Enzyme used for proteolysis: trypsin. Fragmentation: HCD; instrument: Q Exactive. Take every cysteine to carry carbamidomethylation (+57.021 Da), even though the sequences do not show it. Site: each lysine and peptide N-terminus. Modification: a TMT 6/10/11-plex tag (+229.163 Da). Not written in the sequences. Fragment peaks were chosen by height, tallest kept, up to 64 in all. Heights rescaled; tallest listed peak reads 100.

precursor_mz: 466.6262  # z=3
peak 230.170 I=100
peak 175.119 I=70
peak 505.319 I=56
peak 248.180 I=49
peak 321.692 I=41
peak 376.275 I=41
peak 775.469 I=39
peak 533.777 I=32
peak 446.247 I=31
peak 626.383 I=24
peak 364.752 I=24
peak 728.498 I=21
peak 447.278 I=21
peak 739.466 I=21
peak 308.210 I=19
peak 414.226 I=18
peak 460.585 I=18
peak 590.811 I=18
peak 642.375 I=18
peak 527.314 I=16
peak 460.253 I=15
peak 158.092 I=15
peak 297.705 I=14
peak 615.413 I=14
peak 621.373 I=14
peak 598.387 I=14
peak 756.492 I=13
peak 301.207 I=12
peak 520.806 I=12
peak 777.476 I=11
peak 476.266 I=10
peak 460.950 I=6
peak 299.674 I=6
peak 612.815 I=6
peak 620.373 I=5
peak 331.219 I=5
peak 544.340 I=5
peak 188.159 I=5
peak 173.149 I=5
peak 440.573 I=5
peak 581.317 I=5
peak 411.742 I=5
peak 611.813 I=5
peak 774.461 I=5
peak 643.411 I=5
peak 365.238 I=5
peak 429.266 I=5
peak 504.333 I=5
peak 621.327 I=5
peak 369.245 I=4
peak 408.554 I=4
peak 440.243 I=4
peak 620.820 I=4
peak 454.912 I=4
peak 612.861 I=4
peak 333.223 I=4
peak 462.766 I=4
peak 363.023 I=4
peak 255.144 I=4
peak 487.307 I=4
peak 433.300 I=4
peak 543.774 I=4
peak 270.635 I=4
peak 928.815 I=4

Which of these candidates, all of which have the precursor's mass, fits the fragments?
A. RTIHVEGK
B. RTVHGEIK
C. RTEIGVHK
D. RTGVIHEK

D
b and y ions matched to peaks: 2 for A, 1 for B, 1 for C and 8 for D.

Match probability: 95%
Peaks accounted for:
230.170,whole tag
321.692,y3++
376.275,y1
447.278,b6++
460.950,p-NH3+++
487.307,y2-H2O
505.319,y2
527.314,b3-NH3
544.340,b3
615.413,a4
626.383,b4-NH3
642.375,y3
643.411,b4
728.498,a5
739.466,b5-NH3
756.492,b5